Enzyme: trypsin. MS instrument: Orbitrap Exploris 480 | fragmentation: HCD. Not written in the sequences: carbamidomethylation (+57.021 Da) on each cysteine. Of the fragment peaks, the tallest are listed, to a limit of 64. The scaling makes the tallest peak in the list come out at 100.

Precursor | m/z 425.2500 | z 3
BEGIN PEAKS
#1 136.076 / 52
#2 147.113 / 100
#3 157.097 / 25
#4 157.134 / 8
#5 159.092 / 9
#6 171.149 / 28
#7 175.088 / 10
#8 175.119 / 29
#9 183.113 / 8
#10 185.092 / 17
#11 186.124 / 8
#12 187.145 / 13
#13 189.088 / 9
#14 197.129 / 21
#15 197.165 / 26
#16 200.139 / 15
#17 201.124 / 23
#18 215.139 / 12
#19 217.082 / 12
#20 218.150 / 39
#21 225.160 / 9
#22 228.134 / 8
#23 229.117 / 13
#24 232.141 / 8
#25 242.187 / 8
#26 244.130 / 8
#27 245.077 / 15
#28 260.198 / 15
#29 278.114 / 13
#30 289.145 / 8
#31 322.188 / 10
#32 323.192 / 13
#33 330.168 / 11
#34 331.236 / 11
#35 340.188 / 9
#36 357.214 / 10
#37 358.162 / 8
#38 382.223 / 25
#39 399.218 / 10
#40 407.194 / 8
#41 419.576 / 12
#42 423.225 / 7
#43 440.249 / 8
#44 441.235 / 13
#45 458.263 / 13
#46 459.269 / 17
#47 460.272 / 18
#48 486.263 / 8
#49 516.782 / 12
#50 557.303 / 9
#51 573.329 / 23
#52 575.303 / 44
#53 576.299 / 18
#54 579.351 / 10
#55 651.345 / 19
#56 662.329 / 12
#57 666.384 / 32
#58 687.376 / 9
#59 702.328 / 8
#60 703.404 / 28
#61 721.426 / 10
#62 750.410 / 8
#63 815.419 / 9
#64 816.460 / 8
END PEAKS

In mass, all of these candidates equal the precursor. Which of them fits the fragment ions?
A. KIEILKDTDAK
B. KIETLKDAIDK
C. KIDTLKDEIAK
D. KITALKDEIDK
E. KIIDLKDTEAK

Option C: KIDTLKDEIAK.

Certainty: 99%
Fragment matches: {"147.113": "y1", "218.150": "y2", "331.236": "y3", "460.272": "y4", "575.303": "y5", "703.404": "y6", "459.269": "y8^2", "516.782": "y9^2", "573.329": "y10^2", "242.187": "b2", "357.214": "b3", "458.263": "b4", "200.139": "y2-H2O", "201.124": "y2-NH3", "225.160": "b2-NH3", "340.188": "b3-NH3", "440.249": "b4-H2O", "441.235": "b4-NH3", "399.218": "b7-NH3^2", "419.576": "parent-NH3^3", "187.145": "TL-CO internal", "189.088": "DT-CO internal", "197.129": "TL-H2O internal", "215.139": "TL internal", "217.082": "DT internal", "229.117": "ID internal", "244.130": "KD internal", "245.077": "DE internal", "330.168": "IDT internal", "358.162": "DEI internal"}